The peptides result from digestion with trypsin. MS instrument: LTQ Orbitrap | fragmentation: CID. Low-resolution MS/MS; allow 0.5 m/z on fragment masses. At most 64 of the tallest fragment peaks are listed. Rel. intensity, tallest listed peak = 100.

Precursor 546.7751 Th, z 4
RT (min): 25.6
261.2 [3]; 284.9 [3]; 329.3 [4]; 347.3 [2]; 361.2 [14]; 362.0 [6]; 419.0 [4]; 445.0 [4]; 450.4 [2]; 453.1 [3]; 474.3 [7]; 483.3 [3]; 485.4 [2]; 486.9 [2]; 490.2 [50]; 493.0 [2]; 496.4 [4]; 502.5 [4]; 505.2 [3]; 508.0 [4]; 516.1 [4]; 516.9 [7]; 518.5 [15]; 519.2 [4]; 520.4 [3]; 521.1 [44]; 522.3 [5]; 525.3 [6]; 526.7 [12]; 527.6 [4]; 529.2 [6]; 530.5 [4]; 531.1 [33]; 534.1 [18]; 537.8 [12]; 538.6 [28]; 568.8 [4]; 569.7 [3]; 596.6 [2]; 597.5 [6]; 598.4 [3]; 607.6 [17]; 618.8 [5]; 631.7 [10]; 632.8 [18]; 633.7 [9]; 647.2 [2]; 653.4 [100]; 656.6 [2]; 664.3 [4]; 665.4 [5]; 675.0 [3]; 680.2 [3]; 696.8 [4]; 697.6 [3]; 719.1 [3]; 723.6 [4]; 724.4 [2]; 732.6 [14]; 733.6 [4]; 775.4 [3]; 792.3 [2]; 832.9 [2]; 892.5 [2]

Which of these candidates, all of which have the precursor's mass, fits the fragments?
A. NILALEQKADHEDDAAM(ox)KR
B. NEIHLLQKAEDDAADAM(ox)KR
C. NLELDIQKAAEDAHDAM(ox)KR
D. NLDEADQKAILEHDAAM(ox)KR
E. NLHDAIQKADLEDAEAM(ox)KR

It's E: NLHDAIQKADLEDAEAM(ox)KR. Counting the matched b and y ions gives 7 for A, 12 for B, 10 for C, 7 for D and 18 for E.

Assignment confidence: near certain
Identified fragments: 653.4: y17+++ | 521.1: y4 | 632.8: y11++ | 534.1: b5-NH3 | 607.6: y16+++ | 732.6: b13++ | 361.2: y6++ | 664.3: b6 | 792.3: b7